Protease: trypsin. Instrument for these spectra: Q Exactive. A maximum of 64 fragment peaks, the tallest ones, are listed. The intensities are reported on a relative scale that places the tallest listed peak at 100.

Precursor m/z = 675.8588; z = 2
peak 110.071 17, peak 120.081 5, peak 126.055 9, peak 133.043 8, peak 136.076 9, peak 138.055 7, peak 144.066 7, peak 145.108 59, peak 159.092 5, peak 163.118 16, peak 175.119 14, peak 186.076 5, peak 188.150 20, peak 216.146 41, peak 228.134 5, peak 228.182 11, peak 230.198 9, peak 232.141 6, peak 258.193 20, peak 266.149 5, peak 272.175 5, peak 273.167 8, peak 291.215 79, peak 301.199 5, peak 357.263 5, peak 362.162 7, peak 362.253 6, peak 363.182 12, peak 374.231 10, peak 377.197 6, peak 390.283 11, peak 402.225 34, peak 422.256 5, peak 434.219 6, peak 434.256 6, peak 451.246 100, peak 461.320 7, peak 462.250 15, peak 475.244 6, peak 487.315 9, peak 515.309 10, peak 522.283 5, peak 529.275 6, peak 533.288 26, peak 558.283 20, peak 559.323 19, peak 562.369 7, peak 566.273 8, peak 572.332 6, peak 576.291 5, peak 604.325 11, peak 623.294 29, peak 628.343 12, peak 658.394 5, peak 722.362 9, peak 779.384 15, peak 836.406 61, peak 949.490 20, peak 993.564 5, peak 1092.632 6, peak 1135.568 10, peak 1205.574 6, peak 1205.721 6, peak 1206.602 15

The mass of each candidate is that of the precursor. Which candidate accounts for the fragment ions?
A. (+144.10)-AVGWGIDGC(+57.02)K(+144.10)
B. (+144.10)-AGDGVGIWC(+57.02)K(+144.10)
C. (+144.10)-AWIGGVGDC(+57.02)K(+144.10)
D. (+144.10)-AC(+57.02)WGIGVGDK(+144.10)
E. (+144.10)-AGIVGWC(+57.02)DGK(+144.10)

C, (+144.10)-AWIGGVGDC(+57.02)K(+144.10). How many b and y ions match? 5 for A, 5 for B, 14 for C, 3 for D and 5 for E.

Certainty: 0.99
Assignments:
| m/z | ion |
|---|---|
| 133.043 | imm C(cam) |
| 145.108 | intact tag |
| 159.092 | imm W |
| 188.150 | a1 |
| 216.146 | b1 |
| 228.134 | IGG internal |
| 291.215 | y1 |
| 374.231 | a2 |
| 402.225 | b2 |
| 434.219 | y2-NH3 |
| 451.246 | y2 |
| 475.244 | y8++ |
| 487.315 | a3 |
| 515.309 | b3 |
| 566.273 | y3 |
| 572.332 | b4 |
| 623.294 | y4 |
| 722.362 | y5 |
| 779.384 | y6 |
| 836.406 | y7 |
| 949.490 | y8 |
| 1135.568 | y9 |